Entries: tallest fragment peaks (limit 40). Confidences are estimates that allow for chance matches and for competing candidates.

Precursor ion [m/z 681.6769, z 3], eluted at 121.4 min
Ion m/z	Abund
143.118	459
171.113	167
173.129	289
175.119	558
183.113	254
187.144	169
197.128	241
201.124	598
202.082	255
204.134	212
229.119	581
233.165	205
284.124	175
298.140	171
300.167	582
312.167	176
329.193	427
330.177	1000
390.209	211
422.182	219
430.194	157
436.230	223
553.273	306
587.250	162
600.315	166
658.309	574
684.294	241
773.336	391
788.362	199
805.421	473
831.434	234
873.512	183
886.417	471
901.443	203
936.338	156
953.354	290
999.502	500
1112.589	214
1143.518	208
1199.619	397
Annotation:
m/z 175.119: y1
m/z 422.182: y3
m/z 773.336: y6
m/z 886.417: y7
m/z 999.502: y8
m/z 1112.589: y9
m/z 1199.619: y10
m/z 600.315: y10++
m/z 229.119: b2
m/z 430.194: b4
m/z 658.309: b6
m/z 298.140: b3-H2O
m/z 201.124: a2
Interpretation: LDSNLDSVSLLLDHVC(cam)SR
Assignment confidence: very strong
Other candidates: nothing close
Molecular formula: C85H143N25O31S | Calculated mass: 2042.0103 Da | Precursor error: -0.7 ppm | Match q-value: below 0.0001 | From protein: WD repeat-containing protein 26 (wdr26b, A0A8C4EUI4) | Protein's organism: Dicentrarchus labrax | Observed mass: 2042.009 Da | Order taken from the database: L1-D2, S3-N4, L5-D6, S7-V8, D13-V15, C16-S17

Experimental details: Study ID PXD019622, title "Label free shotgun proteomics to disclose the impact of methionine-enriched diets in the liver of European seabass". The sample analysed here came from Dicentrarchus labrax. Experimental condition: material: liver; time: 85 days of feeding. The proteins had been digested by trypsin. The data come from Q Exactive.